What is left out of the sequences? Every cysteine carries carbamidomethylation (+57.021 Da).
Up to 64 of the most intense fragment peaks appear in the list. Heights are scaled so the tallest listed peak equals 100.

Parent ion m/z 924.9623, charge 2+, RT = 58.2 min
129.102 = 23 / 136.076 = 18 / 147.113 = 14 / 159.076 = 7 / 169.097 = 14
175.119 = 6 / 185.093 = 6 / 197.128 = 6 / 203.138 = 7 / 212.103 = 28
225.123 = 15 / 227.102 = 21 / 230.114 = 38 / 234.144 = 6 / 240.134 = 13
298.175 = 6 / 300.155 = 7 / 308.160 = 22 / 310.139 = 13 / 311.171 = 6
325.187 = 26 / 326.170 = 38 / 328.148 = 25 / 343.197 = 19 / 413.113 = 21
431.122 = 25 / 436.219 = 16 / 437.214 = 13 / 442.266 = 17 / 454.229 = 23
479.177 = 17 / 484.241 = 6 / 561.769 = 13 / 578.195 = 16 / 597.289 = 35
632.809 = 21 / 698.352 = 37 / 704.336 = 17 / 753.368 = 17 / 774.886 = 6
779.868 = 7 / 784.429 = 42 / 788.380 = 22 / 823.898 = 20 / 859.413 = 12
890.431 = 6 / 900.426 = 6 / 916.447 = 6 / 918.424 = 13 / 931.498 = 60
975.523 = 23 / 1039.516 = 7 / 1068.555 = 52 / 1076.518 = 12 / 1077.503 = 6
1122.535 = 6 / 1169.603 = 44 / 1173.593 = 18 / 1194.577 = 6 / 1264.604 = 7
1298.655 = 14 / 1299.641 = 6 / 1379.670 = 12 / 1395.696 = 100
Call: [Gln->pyro-Glu]-QLTQPETHFGREPAAAI, very strong, 99%
Mods: cyclisation to pyroglutamate on the N-terminus
Theoretical neutral mass: 1847.9166 Da
Organism: Homo sapiens
Order not shown by the fragments: Q1-L2, G10-E12, P13-A14
Annotated peaks:
129.102 = 23 (?) / 136.076 = 18 (?) / 147.113 = 14 (?) / 159.076 = 7 (?) / 169.097 = 14 (int. PA)
175.119 = 6 (?) / 185.093 = 6 (?) / 197.128 = 6 (a2) / 203.138 = 7 (y2) / 212.103 = 28 (int. TQ-H2O)
225.123 = 15 (b2) / 227.102 = 21 (int. PE) / 230.114 = 38 (int. TQ) / 234.144 = 6 (?) / 240.134 = 13 (int. PAA)
298.175 = 6 (a3) / 300.155 = 7 (?) / 308.160 = 22 (b3-H2O) / 310.139 = 13 (int. PET-H2O) / 311.171 = 6 (int. PAAA)
325.187 = 26 (int. LTQ-H2O) / 326.170 = 38 (b3) / 328.148 = 25 (int. PET) / 343.197 = 19 (int. LTQ) / 413.113 = 21 (?)
431.122 = 25 (?) / 436.219 = 16 (b4-H2O) / 437.214 = 13 (?) / 442.266 = 17 (y5) / 454.229 = 23 (b4)
479.177 = 17 (?) / 484.241 = 6 (?) / 561.769 = 13 (?) / 578.195 = 16 (?) / 597.289 = 35 (?)
632.809 = 21 (?) / 698.352 = 37 (y13++) / 704.336 = 17 (b12++) / 753.368 = 17 (?) / 774.886 = 6 (?)
779.868 = 7 (b14-NH3++) / 784.429 = 42 (y8) / 788.380 = 22 (b14++) / 823.898 = 20 (b15++) / 859.413 = 12 (b16++)
890.431 = 6 (a8) / 900.426 = 6 (b8-H2O) / 916.447 = 6 (precursor-NH3++) / 918.424 = 13 (b8) / 931.498 = 60 (y9)
975.523 = 23 (?) / 1039.516 = 7 (?) / 1068.555 = 52 (y10) / 1076.518 = 12 (?) / 1077.503 = 6 (?)
1122.535 = 6 (?) / 1169.603 = 44 (y11) / 1173.593 = 18 (?) / 1194.577 = 6 (?) / 1264.604 = 7 (?)
1298.655 = 14 (y12) / 1299.641 = 6 (?) / 1379.670 = 12 (?) / 1395.696 = 100 (y13)

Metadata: In terms of species, the sample is from Homo sapiens. Recorded for this sample: clinical group: rheumatoid arthritis; material: CD14+ monocytes; treatment: tocilizumab; time: 4 months; method: LC-MS/MS Q Exactive. Fragmentation = HCD.